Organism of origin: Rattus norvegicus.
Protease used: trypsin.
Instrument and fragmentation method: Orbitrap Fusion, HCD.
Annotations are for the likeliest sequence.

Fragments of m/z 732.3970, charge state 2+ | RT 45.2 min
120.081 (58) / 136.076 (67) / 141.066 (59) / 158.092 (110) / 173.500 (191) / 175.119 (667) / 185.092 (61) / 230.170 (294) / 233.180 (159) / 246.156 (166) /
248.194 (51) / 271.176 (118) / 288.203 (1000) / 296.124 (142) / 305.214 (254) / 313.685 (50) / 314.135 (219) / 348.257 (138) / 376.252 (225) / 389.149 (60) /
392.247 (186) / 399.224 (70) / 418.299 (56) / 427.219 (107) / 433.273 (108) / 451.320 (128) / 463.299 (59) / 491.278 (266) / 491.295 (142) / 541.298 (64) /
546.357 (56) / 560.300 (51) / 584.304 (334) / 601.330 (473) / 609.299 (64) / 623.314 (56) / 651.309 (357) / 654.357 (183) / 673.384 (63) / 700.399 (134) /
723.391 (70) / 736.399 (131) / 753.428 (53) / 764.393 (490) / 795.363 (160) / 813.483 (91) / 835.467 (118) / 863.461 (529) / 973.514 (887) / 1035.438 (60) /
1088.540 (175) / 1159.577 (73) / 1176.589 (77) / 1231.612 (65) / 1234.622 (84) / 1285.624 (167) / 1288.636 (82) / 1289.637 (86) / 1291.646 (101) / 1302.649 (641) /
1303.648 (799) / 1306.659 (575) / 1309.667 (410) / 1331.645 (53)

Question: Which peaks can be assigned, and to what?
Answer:
y1 175.119
y2 288.203
y5 601.330
y6 700.399
y7 813.483
y8 973.514
y9 1088.540
b1 376.252
b2 491.278
b3 651.309
b4 764.393
b5 863.461
b8 1176.589
y1-NH3 158.092
y2-NH3 271.176
y5-NH3 584.304
a1 348.257
a3 623.314
a4 736.399
a5 835.467
parent-H2O^2 723.391
internal-PS 185.092
internal-PSE-H2O 296.124
internal-PSE 314.135
internal-DC(cam)L 389.149
internal-PSEI 427.219
cleaved tag 305.214

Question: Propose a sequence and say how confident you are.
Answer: (tmtpro)-ADC(cam)LVPSEIR (99%)

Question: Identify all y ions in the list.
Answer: y1, y2, y5, y6, y7, y8 and y9.

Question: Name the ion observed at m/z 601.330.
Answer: The peak at m/z 601.330 comes from y5, that is, the last 5 residues (PSEIR), charge 1+.